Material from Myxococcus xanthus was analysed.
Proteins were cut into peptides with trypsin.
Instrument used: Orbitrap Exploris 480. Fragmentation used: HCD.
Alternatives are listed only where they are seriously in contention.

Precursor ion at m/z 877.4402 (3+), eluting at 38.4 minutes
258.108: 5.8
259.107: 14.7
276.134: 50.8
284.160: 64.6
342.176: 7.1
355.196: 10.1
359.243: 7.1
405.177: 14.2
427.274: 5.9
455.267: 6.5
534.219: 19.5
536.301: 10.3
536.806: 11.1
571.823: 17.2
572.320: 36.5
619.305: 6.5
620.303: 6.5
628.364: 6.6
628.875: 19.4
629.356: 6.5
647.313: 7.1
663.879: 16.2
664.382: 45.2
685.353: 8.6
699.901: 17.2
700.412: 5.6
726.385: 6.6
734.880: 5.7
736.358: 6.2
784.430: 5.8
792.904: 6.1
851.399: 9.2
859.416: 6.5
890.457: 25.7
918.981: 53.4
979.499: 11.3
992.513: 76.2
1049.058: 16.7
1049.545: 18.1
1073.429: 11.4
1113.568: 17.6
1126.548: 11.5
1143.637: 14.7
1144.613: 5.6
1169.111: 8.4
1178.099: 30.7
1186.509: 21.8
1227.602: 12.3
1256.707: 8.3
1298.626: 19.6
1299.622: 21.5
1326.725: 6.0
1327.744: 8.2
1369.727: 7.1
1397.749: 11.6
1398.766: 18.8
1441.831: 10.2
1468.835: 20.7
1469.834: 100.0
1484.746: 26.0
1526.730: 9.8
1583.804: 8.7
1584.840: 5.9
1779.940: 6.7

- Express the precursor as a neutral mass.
  2629.299 Da, which is the difference m/z − 1.00728 multiplied by 3.

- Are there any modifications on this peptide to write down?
  No reportable modification.

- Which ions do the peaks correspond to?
  y3 +AIR: 359.243
y6 +FDD: 736.358
y8 +KD: 979.499
y9 +F: 1126.548
y10 +T: 1227.602
y11 +A: 1298.626
y13 +SV: 1484.746
y14 +V: 1583.804
y17++ +GPV: 918.981
y18++ +F: 992.513
y19++ +I: 1049.058
y20++ +E: 1113.568
y21++ +E: 1178.099
b2 +FQ: 276.134
b3 +E: 405.177
b4 +E: 534.219
b5 +I: 647.313
b7 +FG: 851.399
b16: 1779.940
b16++: 890.457
y21-H2O++: 1169.111
b2-NH3: 259.107
a5: 619.305
int QE: 258.108
y11 M+1: 1299.622

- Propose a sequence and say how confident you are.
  {"FQEEIFGPVVSVATFKDFDDAIR": "very high"}

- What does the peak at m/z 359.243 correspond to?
  m/z: 359.243 | Ion: y3 | Description: the last 3 residues (AIR), charge 1+

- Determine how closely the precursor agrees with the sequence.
  Expected m/z 877.4427; deviation -2.9 ppm.